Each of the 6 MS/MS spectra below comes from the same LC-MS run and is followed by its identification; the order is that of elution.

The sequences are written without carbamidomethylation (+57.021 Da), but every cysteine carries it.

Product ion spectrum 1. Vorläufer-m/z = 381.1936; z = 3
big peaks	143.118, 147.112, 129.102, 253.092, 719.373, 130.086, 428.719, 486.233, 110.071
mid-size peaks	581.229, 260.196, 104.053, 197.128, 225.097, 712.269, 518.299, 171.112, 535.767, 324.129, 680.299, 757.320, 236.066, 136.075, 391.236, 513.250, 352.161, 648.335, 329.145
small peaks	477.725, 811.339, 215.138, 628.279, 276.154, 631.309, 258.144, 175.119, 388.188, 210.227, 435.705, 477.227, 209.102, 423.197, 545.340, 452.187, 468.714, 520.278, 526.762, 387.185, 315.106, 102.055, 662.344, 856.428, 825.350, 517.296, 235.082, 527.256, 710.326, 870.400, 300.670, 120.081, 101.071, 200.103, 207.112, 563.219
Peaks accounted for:
m/z 147.112: y1 +K
m/z 260.196: y2 +L
m/z 391.236: y3 +M
m/z 520.278: y4 +E
m/z 648.335: y5 +Q
m/z 719.373: y6 +A
m/z 856.428: y7 +H
m/z 428.719: y7^2
m/z 486.233: y8^2 +D
m/z 535.767: y9^2 +V
m/z 171.112: b2 +AV
m/z 423.197: b4 +DH
m/z 129.102: y1-H2O
m/z 130.086: y1-NH3
m/z 631.309: y5-NH3
m/z 477.227: y8-H2O^2
m/z 526.762: y9-H2O^2
m/z 527.256: y9-NH3^2
m/z 143.118: a2
m/z 258.144: a3
m/z 200.103: internal AQ
m/z 209.102: internal HA
m/z 225.097: internal DH-CO
m/z 253.092: internal DH
m/z 324.129: internal DHA
m/z 329.145: internal AQE
m/z 352.161: internal VDH
m/z 452.187: internal DHAQ
m/z 101.071: imm. Q
m/z 102.055: imm. E
m/z 104.053: imm. M
m/z 110.071: imm. H
Hits:
1) AVDHAQEMLK - very high
Modifications: none
Intensity explained: 71%
Backbone bonds with an ion: 9 of 9
Observed mass: 1140.559 Da

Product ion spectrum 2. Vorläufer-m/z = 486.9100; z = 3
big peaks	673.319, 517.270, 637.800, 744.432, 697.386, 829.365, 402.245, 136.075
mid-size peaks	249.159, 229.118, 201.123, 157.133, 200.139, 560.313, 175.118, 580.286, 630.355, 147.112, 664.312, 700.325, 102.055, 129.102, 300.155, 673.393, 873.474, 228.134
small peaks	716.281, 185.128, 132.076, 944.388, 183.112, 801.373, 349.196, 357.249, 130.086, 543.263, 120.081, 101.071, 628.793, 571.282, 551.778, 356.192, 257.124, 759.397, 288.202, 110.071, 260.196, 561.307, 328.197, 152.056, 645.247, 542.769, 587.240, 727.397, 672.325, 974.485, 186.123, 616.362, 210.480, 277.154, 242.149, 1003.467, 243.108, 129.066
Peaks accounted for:
m/z 175.118: y1 +R
m/z 288.202: y2 +L
m/z 402.245: y3 +N
m/z 517.270: y4 +D
m/z 630.355: y5 +I
m/z 759.397: y6 +E
m/z 1003.467: y8 +DE
m/z 580.286: y9^2 +R
m/z 637.800: y10^2 +D
m/z 673.319: y11^2 +A
m/z 185.128: b2 +LA
m/z 300.155: b3 +D
m/z 571.282: b5 +RD
m/z 700.325: b6 +E
m/z 829.365: b7 +E
m/z 628.793: y10-H2O^2
m/z 664.312: y11-H2O^2
m/z 157.133: a2
m/z 672.325: a6
m/z 801.373: a7
m/z 200.139: internal NL-CO
m/z 201.123: internal ID-CO
m/z 228.134: internal NL
m/z 229.118: internal ID
m/z 102.055: imm. E
Hits:
1) LADRDEEIDNLR - very high
Modifications: none
Intensity explained: 57%
Backbone bonds with an ion: 11 of 11
Observed mass: 1457.708 Da

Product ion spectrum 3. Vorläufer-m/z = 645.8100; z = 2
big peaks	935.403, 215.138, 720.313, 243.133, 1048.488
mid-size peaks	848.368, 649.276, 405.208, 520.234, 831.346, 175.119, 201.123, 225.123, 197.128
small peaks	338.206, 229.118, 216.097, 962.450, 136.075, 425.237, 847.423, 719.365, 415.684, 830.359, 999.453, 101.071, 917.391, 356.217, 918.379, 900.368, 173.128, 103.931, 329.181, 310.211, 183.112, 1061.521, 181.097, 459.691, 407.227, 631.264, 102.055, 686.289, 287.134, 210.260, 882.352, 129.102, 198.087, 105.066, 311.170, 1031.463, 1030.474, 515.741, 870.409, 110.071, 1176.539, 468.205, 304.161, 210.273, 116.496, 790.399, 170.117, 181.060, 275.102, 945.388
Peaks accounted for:
m/z 175.119: y1 +R
m/z 304.161: y2 +E
m/z 405.208: y3 +T
m/z 520.234: y4 +D
m/z 649.276: y5 +E
m/z 720.313: y6 +A
m/z 848.368: y7 +Q
m/z 935.403: y8 +S
m/z 468.205: y8^2
m/z 1048.488: y9 +L
m/z 243.133: b2 +EL
m/z 356.217: b3 +L
m/z 287.134: y2-NH3
m/z 631.264: y5-H2O
m/z 830.359: y7-H2O
m/z 831.346: y7-NH3
m/z 415.684: y7-H2O^2
m/z 917.391: y8-H2O
m/z 918.379: y8-NH3
m/z 459.691: y8-NH3^2
m/z 1030.474: y9-H2O
m/z 1031.463: y9-NH3
m/z 515.741: y9-H2O^2
m/z 225.123: b2-H2O
m/z 338.206: b3-H2O
m/z 425.237: b4-H2O
m/z 102.055: a1
m/z 215.138: a2
m/z 173.128: internal LS-CO
m/z 183.112: internal LS-H2O
m/z 198.087: internal SQ-H2O
m/z 201.123: internal LS
m/z 216.097: internal SQ
m/z 311.170: internal LSQ-H2O
m/z 329.181: internal LSQ
m/z 101.071: imm. Q
Hits:
1) ELLSQAEDTER - very high
Modifications: none
Intensity explained: 83%
Backbone bonds with an ion: 9 of 10
Observed mass: 1289.605 Da

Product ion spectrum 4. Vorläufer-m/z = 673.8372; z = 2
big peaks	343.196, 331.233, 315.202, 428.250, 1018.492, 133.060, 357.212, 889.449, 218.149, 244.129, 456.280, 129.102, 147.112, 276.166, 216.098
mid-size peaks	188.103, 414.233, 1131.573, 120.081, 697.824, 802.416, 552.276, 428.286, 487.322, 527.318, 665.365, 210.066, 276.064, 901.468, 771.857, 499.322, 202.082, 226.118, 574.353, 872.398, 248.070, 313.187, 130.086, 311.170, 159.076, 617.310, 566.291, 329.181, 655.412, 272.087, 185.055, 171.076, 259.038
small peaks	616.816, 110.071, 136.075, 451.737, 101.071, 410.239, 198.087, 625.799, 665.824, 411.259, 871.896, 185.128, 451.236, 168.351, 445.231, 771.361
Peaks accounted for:
m/z 276.166: y2 +TR
m/z 552.276: y4 +FE
m/z 665.365: y5 +I
m/z 802.416: y6 +H
m/z 889.449: y7 +S
m/z 445.231: y7^2
m/z 1018.492: y8 +E
m/z 1131.573: y9 +L
m/z 566.291: y9^2
m/z 616.816: y10^2 +T
m/z 216.098: b2 +NT
m/z 329.181: b3 +L
m/z 198.087: b2-H2O
m/z 311.170: b3-H2O
m/z 188.103: a2
m/z 110.071: imm. H
m/z 120.081: imm. F
Hits:
1) NTLESHIFETR - very high
Modifications: none
Intensity explained: 26%
Backbone bonds with an ion: 8 of 10
Observed mass: 1345.660 Da

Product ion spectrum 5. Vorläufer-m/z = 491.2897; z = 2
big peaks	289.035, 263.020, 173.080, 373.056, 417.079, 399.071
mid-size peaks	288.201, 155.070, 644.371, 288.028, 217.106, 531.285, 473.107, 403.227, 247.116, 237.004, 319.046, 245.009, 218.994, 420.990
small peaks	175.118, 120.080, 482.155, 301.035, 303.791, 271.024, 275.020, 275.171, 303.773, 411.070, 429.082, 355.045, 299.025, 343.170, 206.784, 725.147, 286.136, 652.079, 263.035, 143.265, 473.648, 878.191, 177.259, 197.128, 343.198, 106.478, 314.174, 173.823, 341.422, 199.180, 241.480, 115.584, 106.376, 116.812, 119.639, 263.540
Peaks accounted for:
m/z 175.118: y1 +R
m/z 288.201: y2 +I
m/z 403.227: y3 +D
m/z 531.285: y4 +Q
m/z 644.371: y5 +L
m/z 314.174: y5-NH3^2
m/z 197.128: a2
Hits:
1) (-17.03)-QLILQDIR - high
Modifications: cyclisation to pyroglutamate on the N-terminus
Intensity explained: 13%
Backbone bonds with an ion: 5 of 7
Observed mass: 980.565 Da

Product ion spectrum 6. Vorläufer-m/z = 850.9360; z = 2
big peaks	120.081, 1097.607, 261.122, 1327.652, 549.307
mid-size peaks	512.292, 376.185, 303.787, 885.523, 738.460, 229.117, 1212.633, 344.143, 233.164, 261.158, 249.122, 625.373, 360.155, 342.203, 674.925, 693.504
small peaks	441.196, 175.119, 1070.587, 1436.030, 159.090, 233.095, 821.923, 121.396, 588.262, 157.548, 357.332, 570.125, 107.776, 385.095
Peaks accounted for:
m/z 175.119: y1 +R
m/z 512.292: y4 +SHI
m/z 625.373: y5 +I
m/z 738.460: y6 +L
m/z 885.523: y7 +F
m/z 1097.607: y9 +PD
m/z 549.307: y9^2
m/z 1212.633: y10 +D
m/z 1327.652: y11 +D
m/z 261.122: b2 +(+42.01)-AF
m/z 229.117: internal LD
m/z 233.164: internal FL-CO
m/z 261.158: internal FL
m/z 344.143: internal LDD
m/z 360.155: internal PDF
m/z 376.185: internal FLD
m/z 441.196: internal LDDP
m/z 120.081: imm. F
Hits:
1) (+42.01)-AFLDDPDFLISHIR - very high
Modifications: acetylation on the N-terminus
Intensity explained: 76%
Backbone bonds with an ion: 9 of 13
Observed mass: 1699.857 Da

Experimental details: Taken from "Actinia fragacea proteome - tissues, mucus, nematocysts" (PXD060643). The sample originates from Actinia fragacea. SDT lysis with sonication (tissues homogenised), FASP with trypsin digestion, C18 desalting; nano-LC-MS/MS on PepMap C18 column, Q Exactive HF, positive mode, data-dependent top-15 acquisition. Recorded for this sample: extract: SDT buffer protein extract, trypsin digest. Proteins were subjected to digestion with trypsin. Data were collected with HCD fragmentation on Q Exactive HF.